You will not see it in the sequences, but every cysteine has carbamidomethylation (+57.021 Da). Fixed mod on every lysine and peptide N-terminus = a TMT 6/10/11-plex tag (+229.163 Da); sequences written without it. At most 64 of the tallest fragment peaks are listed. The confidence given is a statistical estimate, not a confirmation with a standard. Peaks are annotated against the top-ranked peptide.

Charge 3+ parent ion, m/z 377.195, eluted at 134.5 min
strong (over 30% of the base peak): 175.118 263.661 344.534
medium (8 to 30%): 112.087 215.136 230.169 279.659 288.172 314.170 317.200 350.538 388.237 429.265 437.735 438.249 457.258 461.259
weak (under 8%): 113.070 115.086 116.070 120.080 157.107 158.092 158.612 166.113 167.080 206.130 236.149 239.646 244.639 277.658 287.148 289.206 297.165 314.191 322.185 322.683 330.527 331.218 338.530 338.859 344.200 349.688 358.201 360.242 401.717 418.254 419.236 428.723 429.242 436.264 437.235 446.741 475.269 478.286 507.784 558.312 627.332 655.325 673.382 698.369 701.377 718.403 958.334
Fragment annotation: 112.087 is imm(R-NH3); 120.080 is imm(F); 157.107 is y1-H2O; 158.092 is y1-NH3; 166.113 is y2^2; 175.118 is y1; 230.169 is whole tag; 239.646 is y3^2; 279.659 is y4-NH3^2; 288.172 is y4^2; 289.206 is a1; 314.191 is y2-NH3; 317.200 is b1; 322.683 is y5-H3PO4^2; 331.218 is y2; 344.534 is prec-H3PO4^3; 358.201 is y6-H3PO4^2; 360.242 is a2; 388.237 is b2; 429.242 is b6-H3PO4^2; 457.258 is b3-H3PO4; 461.259 is y3-NH3; 478.286 is y3; 558.312 is y4-NH3; 701.377 is b5-H3PO4
Match: SAS(ph)PFRR [0.99]
PTMs: phosphorylation on S3
Molecular formula: C43[13C]4H78N14[15N]O15P
Theoretical neutral mass: 1128.5644 Da
Bonds covered: 6 of 6
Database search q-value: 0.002
From protein: Flagellar associated protein (CHLRE_16g696050v5, A0A2K3CS70)
Species: Chlamydomonas reinhardtii
Observed mass: 1128.563 Da
Order not fixed by the main ion series: none

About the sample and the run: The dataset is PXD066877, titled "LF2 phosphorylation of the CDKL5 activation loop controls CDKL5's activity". Source species: Chlamydomonas reinhardtii. Experimental condition: method: TMT 6-plex, Q Exactive Plus. The digest was prepared with trypsin. Fragmentation: HCD.